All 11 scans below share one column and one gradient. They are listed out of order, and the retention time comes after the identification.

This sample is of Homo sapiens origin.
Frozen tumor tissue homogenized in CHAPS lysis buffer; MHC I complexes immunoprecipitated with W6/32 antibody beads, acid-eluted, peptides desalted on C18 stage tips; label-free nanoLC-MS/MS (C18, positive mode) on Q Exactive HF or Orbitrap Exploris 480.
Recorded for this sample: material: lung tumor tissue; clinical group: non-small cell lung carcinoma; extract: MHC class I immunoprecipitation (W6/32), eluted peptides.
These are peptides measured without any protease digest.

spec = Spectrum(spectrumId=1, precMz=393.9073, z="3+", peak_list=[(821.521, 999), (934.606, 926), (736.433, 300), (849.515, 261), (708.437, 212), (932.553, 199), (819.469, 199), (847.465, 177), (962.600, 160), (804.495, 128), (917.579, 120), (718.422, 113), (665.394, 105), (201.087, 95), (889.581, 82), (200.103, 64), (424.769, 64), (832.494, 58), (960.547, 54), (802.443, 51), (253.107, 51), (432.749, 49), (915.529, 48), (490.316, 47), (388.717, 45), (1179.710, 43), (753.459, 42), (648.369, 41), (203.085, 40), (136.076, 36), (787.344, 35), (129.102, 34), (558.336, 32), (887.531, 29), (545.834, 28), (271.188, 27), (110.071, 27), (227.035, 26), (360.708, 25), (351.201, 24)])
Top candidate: RRHSKAILQA
How sure: 99%
Other contenders: nothing close
Annotated peaks:
* 821.521 = a7
* 934.606 = a8
* 736.433 = b6
* 849.515 = b7
* 708.437 = a6
* 962.600 = b8
* 718.422 = b6-H2O
* 665.394 = b5
* 201.087 = y2-NH3
* 200.103 = y2-H2O
* 832.494 = b7-NH3
* 1179.710 = precursor
* 648.369 = b5-NH3
* 545.834 = b9 2+
* 110.071 = imm H
Elution time: 20.3 minutes

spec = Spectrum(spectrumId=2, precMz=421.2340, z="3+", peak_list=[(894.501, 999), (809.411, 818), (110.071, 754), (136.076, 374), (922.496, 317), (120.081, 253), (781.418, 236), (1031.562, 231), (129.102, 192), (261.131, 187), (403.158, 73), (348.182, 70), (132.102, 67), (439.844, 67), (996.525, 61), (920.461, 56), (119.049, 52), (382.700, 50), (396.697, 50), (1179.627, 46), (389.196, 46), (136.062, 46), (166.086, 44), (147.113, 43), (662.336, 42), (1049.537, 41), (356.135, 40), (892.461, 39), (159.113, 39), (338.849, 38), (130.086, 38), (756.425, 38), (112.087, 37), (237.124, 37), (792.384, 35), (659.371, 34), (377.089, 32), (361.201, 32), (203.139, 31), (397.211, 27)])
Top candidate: RRHSASNLHAL
How sure: 99%
Other contenders: nothing close
Annotated peaks:
* 894.501 = a8
* 809.411 = b7
* 110.071 = imm H
* 922.496 = b8
* 781.418 = a7
* 132.102 = y1
* 396.697 = b7-NH3 2+
* 112.087 = imm R-NH3
* 792.384 = b7-NH3
* 203.139 = y2
Elution time: 21.3 minutes

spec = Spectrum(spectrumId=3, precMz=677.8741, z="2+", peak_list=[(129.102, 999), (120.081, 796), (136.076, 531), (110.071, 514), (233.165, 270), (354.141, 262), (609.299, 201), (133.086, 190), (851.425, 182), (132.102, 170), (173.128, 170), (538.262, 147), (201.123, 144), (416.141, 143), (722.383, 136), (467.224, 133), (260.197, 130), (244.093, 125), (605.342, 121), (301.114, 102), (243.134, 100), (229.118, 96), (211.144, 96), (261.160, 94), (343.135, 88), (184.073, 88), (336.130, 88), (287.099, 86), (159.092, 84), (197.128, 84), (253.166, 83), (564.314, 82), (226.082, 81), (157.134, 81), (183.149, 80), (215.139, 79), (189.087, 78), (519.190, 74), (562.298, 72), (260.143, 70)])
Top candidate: SEHLAAIEIMKL
How sure: 99%
Other contenders: nothing close
Annotated peaks:
* 110.071 = imm H
* 354.141 = b3
* 609.299 = b6
* 851.425 = b8
* 132.102 = y1
* 538.262 = b5
* 722.383 = b7
* 467.224 = b4
* 260.197 = y2
* 336.130 = b3-H2O
* 189.087 = a2
Elution time: 67.4 minutes

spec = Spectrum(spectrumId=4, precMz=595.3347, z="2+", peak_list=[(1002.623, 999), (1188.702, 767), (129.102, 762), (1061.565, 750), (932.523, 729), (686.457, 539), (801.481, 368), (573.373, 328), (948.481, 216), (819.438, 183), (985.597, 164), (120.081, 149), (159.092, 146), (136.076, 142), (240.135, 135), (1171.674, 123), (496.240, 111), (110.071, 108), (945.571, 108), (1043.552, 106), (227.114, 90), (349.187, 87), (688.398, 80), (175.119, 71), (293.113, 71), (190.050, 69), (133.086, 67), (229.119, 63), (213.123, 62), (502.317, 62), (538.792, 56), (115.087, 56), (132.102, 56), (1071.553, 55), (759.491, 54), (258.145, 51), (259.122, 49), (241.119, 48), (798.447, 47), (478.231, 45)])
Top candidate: KEMDLSVVRL
How sure: 99%
Other contenders: nothing close
Annotated peaks:
* 1061.565 = y9
* 932.523 = y8
* 686.457 = y6
* 801.481 = y7
* 573.373 = y5
* 240.135 = b2-H2O
* 1043.552 = y9-H2O
* 132.102 = y1
* 258.145 = b2
* 241.119 = b2-NH3
Elution time: 57.2 minutes

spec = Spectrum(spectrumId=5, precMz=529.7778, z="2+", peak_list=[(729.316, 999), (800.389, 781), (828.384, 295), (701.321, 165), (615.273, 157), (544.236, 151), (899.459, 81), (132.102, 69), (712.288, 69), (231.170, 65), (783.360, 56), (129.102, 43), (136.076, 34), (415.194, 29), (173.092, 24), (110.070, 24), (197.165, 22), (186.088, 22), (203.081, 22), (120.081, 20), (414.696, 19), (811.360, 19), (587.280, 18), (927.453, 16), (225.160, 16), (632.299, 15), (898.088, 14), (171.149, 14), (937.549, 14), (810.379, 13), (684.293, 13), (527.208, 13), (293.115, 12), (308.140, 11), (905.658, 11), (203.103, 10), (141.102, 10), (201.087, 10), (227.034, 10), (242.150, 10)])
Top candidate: REEEANVVL
How sure: 99%
Other contenders: nothing close
Annotated peaks:
* 729.316 = b6
* 800.389 = a7
* 828.384 = b7
* 701.321 = a6
* 615.273 = b5
* 544.236 = b4
* 899.459 = a8
* 132.102 = y1
* 712.288 = b6-NH3
* 231.170 = y2
* 415.194 = b3
* 173.092 = EA-CO internal
* 186.088 = AN internal
* 414.696 = b7 2+
* 811.360 = b7-NH3
* 587.280 = a5
* 927.453 = b8
* 810.379 = b7-H2O
* 527.208 = b4-NH3
* 308.140 = b5 2+
* 201.087 = EA internal
Elution time: 39.9 minutes

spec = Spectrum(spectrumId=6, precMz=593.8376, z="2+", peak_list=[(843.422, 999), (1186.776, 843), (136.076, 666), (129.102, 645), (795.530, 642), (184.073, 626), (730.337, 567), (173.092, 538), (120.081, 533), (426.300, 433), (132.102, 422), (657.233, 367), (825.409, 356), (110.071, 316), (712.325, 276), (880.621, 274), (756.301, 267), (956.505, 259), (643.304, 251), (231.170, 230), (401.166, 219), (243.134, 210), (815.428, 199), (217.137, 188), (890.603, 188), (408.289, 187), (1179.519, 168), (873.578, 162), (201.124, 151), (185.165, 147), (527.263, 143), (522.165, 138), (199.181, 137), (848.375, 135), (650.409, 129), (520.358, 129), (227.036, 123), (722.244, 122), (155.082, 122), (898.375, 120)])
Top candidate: KEQAADSILVL
How sure: 99%
Other contenders: nothing close
Annotated peaks:
* 843.422 = b8
* 730.337 = b7
* 132.102 = y1
* 825.409 = b8-H2O
* 712.325 = b7-H2O
* 956.505 = b9
* 643.304 = b6
* 231.170 = y2
* 815.428 = a8
Elution time: 63.9 minutes

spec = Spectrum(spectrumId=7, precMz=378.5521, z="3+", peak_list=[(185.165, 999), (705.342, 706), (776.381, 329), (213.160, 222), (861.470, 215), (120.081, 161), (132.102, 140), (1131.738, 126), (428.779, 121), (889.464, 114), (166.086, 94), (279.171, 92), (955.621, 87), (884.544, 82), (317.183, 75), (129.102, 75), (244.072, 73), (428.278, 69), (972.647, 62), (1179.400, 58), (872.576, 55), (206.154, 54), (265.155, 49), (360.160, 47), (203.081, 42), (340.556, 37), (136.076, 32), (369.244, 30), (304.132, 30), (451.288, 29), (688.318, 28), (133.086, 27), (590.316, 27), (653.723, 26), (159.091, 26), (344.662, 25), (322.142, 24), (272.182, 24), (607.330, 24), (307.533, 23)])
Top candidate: RRYNDALLI
How sure: 99%
Other contenders: nothing close
Annotated peaks:
* 705.342 = b5
* 776.381 = b6
* 861.470 = a7
* 132.102 = y1
* 889.464 = b7
* 136.076 = imm Y
* 688.318 = b5-NH3
* 590.316 = b4
* 344.662 = b5-NH3 2+
Elution time: 52.5 minutes

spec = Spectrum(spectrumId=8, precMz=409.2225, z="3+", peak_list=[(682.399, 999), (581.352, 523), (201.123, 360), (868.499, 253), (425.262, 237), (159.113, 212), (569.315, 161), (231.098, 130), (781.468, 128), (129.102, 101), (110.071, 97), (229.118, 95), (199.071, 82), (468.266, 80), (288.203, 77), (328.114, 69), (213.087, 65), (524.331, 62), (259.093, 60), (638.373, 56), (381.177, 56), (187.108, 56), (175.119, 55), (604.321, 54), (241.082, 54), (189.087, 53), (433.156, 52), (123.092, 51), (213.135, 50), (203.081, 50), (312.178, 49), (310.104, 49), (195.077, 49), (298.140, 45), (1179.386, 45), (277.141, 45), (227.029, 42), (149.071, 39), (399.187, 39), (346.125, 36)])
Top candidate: VEESVTGVHRL
How sure: 99%
Other contenders: nothing close
Annotated peaks:
* 682.399 = y6
* 581.352 = y5
* 201.123 = a2
* 868.499 = y8
* 425.262 = y3
* 159.113 = SV-CO internal
* 231.098 = EE-CO internal
* 781.468 = y7
* 110.071 = imm H
* 229.118 = b2
* 288.203 = y2
* 328.114 = EES-H2O internal
* 524.331 = y4
* 259.093 = EE internal
* 187.108 = SV internal
* 241.082 = EE-H2O internal
* 213.135 = y3 2+
* 346.125 = EES internal
Elution time: 32.1 minutes

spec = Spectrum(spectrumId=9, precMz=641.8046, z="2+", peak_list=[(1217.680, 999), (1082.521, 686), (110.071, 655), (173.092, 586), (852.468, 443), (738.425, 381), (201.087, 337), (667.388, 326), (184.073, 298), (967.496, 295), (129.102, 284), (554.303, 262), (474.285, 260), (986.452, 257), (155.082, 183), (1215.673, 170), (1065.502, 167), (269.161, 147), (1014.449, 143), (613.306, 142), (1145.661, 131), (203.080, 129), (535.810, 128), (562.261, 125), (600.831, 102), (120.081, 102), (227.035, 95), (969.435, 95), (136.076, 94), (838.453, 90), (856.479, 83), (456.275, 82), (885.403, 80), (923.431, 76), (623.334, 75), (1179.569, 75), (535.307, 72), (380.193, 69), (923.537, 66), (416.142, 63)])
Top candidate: AEDDNAIREHL
How sure: 99%
Other contenders: nothing close
Annotated peaks:
* 1082.521 = y9
* 110.071 = imm H
* 173.092 = a2
* 852.468 = y7
* 738.425 = y6
* 201.087 = b2
* 667.388 = y5
* 967.496 = y8
* 554.303 = y4
* 986.452 = a9
* 1065.502 = y9-NH3
* 269.161 = y2
* 1014.449 = b9
* 885.403 = b8
* 380.193 = y3-H2O
* 416.142 = DDNA internal
Elution time: 35.5 minutes

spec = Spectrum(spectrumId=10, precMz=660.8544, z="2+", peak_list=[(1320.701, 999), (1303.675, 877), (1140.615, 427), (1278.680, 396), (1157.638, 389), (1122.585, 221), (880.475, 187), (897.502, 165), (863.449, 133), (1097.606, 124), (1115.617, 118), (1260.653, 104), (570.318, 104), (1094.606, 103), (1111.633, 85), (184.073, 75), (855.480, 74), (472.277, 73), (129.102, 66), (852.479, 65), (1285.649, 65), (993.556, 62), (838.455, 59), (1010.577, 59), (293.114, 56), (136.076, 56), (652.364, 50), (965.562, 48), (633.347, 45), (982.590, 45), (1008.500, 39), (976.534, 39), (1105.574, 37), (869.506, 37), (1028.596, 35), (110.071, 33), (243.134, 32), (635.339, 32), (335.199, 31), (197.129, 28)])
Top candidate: RRRAEVELEY
How sure: 99%
Other contenders: nothing close
Annotated peaks:
* 1320.701 = precursor
* 880.475 = b7-NH3
* 897.502 = b7
* 570.318 = b9 2+
* 993.556 = b8-NH3
* 1010.577 = b8
* 293.114 = y2-H2O
* 136.076 = imm Y
* 652.364 = b5-NH3
* 982.590 = a8
* 1008.500 = y8
* 869.506 = a7
* 335.199 = b5 2+
Elution time: 35.0 minutes

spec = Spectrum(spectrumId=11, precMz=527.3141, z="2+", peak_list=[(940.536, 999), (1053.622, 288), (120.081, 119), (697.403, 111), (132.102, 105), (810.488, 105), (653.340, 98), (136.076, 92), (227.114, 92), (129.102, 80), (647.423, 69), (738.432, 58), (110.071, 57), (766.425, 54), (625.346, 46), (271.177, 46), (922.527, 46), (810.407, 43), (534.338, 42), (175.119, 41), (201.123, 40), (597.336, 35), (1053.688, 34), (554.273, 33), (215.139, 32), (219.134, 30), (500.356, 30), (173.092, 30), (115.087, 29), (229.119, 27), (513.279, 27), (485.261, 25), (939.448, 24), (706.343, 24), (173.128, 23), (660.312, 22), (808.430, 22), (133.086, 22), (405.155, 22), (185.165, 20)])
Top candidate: SRYFVIRI
How sure: 99%
Other contenders: nothing close
Annotated peaks:
* 1053.622 = precursor
* 120.081 = imm F
* 132.102 = y1
* 810.488 = y6
* 653.340 = b5
* 136.076 = imm Y
* 227.114 = b2-NH3
* 647.423 = y5
* 738.432 = a6
* 766.425 = b6
* 625.346 = a5
* 271.177 = y2-NH3
* 922.527 = b7
* 554.273 = b4
* 500.356 = y4
Elution time: 61.8 minutes